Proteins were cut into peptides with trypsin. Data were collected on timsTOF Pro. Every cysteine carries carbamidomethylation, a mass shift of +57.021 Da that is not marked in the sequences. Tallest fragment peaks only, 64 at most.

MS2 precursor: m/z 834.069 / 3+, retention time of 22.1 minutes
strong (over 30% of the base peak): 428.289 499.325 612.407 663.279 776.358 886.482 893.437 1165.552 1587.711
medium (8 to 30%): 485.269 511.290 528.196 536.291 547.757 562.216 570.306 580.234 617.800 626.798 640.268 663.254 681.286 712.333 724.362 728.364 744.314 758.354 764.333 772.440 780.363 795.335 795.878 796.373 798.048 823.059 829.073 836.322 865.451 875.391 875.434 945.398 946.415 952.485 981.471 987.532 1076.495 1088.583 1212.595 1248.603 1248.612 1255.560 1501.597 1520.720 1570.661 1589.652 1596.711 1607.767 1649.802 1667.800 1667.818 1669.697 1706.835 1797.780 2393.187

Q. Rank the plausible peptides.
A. {"YNSSQTIVSNASCTTNCLAPIAK": "99%"}

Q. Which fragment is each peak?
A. 428.289 y4, 499.325 y5, 612.407 y6, 772.440 y7, 886.482 y8, 987.532 y9, 1088.583 y10, 1248.612 y11, 1520.720 y14, 1607.767 y15, 1706.835 y16, 580.234 b5, 681.286 b6, 893.437 b8, 1165.552 b11, 485.269 y9-H2O²⁺, 663.279 b6-H2O, 776.358 b7-H2O, 875.434 b8-H2O, 1076.495 b10-H2O, 1596.711 b15-H2O

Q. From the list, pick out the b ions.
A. b5, b6, b8 and b11.

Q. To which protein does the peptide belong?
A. Glyceraldehyde-3-phosphate dehydrogenase (PBANKA_1326400, A0A509AQ04), residues 141 to 163.

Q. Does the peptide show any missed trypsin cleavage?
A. Zero missed sites.